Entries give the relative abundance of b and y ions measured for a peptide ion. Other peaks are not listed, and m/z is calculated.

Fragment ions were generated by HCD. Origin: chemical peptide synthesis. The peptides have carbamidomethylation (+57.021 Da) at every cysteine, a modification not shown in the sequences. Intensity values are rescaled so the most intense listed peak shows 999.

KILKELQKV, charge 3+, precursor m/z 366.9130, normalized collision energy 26
<peaks>
118.086: 275 "y1"
242.186: 296 "b2"
244.166: 54 "y4(2+)"
246.181: 471 "y2"
306.708: 68 "b5(2+)"
355.270: 190 "b3"
363.250: 38 "b6(2+)"
372.734: 335 "y6(2+)"
374.240: 174 "y3"
427.279: 104 "b7(2+)"
429.276: 888 "y7(2+)"
483.365: 50 "b4"
485.818: 999 "y8(2+)"
487.324: 337 "y4"
491.326: 146 "b8(2+)"
616.366: 389 "y5"
744.461: 488 "y6"
853.551: 143 "b7"
857.545: 161 "y7"
</peaks>

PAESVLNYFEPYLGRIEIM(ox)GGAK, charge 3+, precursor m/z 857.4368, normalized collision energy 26
<peaks>
147.113: 48 "y1"
169.097: 267 "b2"
298.140: 430 "b3"
332.193: 25 "y4"
385.172: 234 "b4"
484.240: 269 "b5"
524.284: 44 "y10(2+)"
592.312: 30 "y6"
597.324: 196 "b6"
710.884: 276 "y13(2+)"
711.367: 244 "b7"
775.406: 173 "y14(2+)"
848.940: 649 "y15(2+)"
874.430: 35 "b8"
930.472: 440 "y16(2+)"
987.493: 671 "y17(2+)"
1021.499: 39 "b9"
1044.035: 999 "y18(2+)"
1093.569: 197 "y19(2+)"
1137.085: 313 "y20(2+)"
1150.542: 39 "b10"
1201.607: 304 "y21(2+)"
1237.125: 160 "y22(2+)"
</peaks>

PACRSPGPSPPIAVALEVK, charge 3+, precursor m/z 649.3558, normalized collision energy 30
<peaks>
147.113: 169 "y1"
169.097: 81 "b2"
246.181: 133 "y2"
363.671: 85 "b7(2+)"
412.198: 102 "b8(2+)"
455.714: 391 "b9(2+)"
470.297: 101 "y9(2+)"
504.240: 200 "b10(2+)"
518.824: 999 "y10(2+)"
552.766: 85 "b11(2+)"
559.345: 68 "y5"
572.261: 59 "b5"
609.308: 70 "b12(2+)"
644.827: 114 "b13(2+)"
658.413: 75 "y6"
669.314: 32 "b6"
694.361: 78 "b14(2+)"
726.335: 193 "b7"
729.451: 115 "y7"
729.880: 79 "b15(2+)"
809.470: 39 "y16(2+)"
842.535: 66 "y8"
889.485: 147 "y17(2+)"
910.420: 521 "b9"
925.004: 111 "y18(2+)"
939.587: 419 "y9"
1036.640: 202 "y10"
1123.672: 42 "y11"
1387.715: 31 "b14"
</peaks>

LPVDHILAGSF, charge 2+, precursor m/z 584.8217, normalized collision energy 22
<peaks>
166.086: 999 "y1"
211.144: 124 "b2"
253.118: 610 "y2"
310.140: 387 "y3"
310.213: 42 "b3"
338.195: 31 "b6(2+)"
381.177: 428 "y4"
394.737: 52 "b7(2+)"
425.239: 24 "b4"
430.255: 130 "b8(2+)"
458.766: 132 "b9(2+)"
494.261: 185 "y5"
502.282: 546 "b10(2+)"
528.280: 779 "y10(2+)"
562.298: 171 "b5"
607.345: 43 "y6"
675.382: 353 "b6"
744.404: 32 "y7"
788.466: 743 "b7"
859.504: 674 "b8"
916.525: 482 "b9"
958.499: 191 "y9"
1003.557: 533 "b10"
1055.552: 174 "y10"
</peaks>

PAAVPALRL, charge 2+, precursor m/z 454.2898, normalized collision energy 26
<peaks>
132.102: 2 "y1"
169.097: 203 "b2"
240.134: 432 "b3"
285.192: 22 "y5(2+)"
288.203: 4 "y2"
334.726: 4 "y6(2+)"
339.203: 278 "b4"
388.742: 10 "b8(2+)"
401.287: 4 "y3"
436.255: 6 "b5"
472.324: 15 "y4"
507.293: 2 "b6"
569.377: 999 "y5"
620.377: 1 "b7"
668.445: 102 "y6"
739.482: 291 "y7"
810.520: 165 "y8"
</peaks>

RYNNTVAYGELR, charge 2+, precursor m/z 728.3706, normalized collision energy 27
<peaks>
175.119: 282 "y1"
288.203: 999 "y2"
320.172: 15 "b2"
410.209: 24 "b7(2+)"
434.215: 24 "b3"
474.267: 21 "y4"
491.741: 16 "b8(2+)"
520.251: 32 "b9(2+)"
548.258: 29 "b4"
584.773: 20 "b10(2+)"
637.330: 39 "y5"
649.305: 38 "b5"
650.320: 17 "y11(2+)"
708.367: 52 "y6"
748.374: 96 "b6"
819.411: 119 "b7"
908.484: 29 "y8"
982.474: 64 "b8"
1022.527: 20 "y9"
1039.496: 44 "b9"
1136.569: 29 "y10"
1168.538: 579 "b10"
1281.622: 130 "b11"
1299.633: 109 "y11"
</peaks>

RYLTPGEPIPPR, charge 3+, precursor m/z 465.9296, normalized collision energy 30
<peaks>
175.119: 156 "y1"
185.116: 68 "y3(2+)"
272.172: 54 "y2"
290.184: 159 "y5(2+)"
320.172: 12 "b2"
344.692: 13 "b6(2+)"
369.224: 999 "y3"
409.214: 23 "b7(2+)"
431.743: 8 "y8(2+)"
433.256: 87 "b3"
457.740: 96 "b8(2+)"
482.309: 100 "y4"
534.303: 430 "b4"
579.361: 759 "y5"
688.378: 347 "b6"
708.404: 9 "y6"
765.425: 49 "y7"
817.420: 567 "b7"
862.478: 7 "y8"
</peaks>

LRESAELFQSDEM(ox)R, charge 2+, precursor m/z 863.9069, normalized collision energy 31
<peaks>
175.119: 274 "y1"
270.192: 164 "b2"
322.154: 396 "y2"
399.235: 159 "b3"
451.197: 616 "y3"
653.256: 58 "y5"
686.347: 330 "b6"
703.333: 39 "b12(2+)"
781.315: 106 "y6"
799.431: 277 "b7"
928.383: 105 "y7"
946.499: 154 "b8"
1041.467: 129 "y8"
1074.558: 156 "b9"
1170.510: 40 "y9"
1241.547: 41 "y10"
1276.617: 999 "b11"
1328.579: 41 "y11"
1405.659: 555 "b12"
1457.621: 106 "y12"
</peaks>

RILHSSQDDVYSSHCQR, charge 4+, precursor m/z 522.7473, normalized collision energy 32
<peaks>
175.119: 133 "y1"
260.671: 428 "b4(2+)"
270.192: 24 "b2"
300.637: 228 "y4(2+)"
303.178: 79 "y2"
304.187: 256 "b5(2+)"
344.153: 115 "y5(2+)"
347.703: 52 "b6(2+)"
383.277: 480 "b3"
387.669: 192 "y6(2+)"
411.733: 58 "b7(2+)"
463.208: 443 "y3"
465.530: 34 "y11(3+)"
469.201: 130 "y7(2+)"
469.246: 95 "b8(2+)"
518.735: 754 "y8(2+)"
520.335: 374 "b4"
526.760: 999 "b9(2+)"
576.294: 350 "b10(2+)"
600.267: 263 "y4"
607.367: 66 "b5"
633.762: 263 "y10(2+)"
638.623: 24 "b16(3+)"
644.627: 24 "y16(3+)"
657.826: 49 "b11(2+)"
687.299: 258 "y5"
694.399: 41 "b6"
697.791: 133 "y11(2+)"
701.341: 63 "b12(2+)"
741.307: 165 "y12(2+)"
774.331: 457 "y6"
784.823: 174 "y13(2+)"
937.394: 231 "y7"
1052.512: 37 "b9"
1266.517: 30 "y10"
</peaks>

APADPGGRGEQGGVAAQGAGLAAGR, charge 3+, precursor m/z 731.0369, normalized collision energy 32
<peaks>
169.097: 323 "b2"
175.119: 243 "y1"
232.140: 26 "y2"
240.134: 132 "b3"
303.178: 60 "y3"
355.161: 396 "b4"
374.215: 107 "y4"
487.299: 25 "y5"
544.320: 205 "y6"
547.255: 16 "b12(2+)"
575.765: 156 "b13(2+)"
615.357: 100 "y7"
625.300: 185 "b14(2+)"
660.818: 149 "b15(2+)"
672.379: 564 "y8"
696.337: 66 "b16(2+)"
722.358: 53 "b8"
760.366: 123 "b17(2+)"
800.437: 237 "y9"
824.395: 39 "b19(2+)"
852.906: 127 "b20(2+)"
870.448: 51 "y20(2+)"
871.474: 227 "y10"
908.422: 47 "b10"
918.975: 999 "y21(2+)"
942.512: 167 "y11"
976.488: 70 "y22(2+)"
1012.007: 132 "y23(2+)"
1060.533: 29 "y24(2+)"
1150.524: 43 "b13"
1249.592: 31 "b14"
1320.629: 34 "b15"
1391.666: 21 "b16"
</peaks>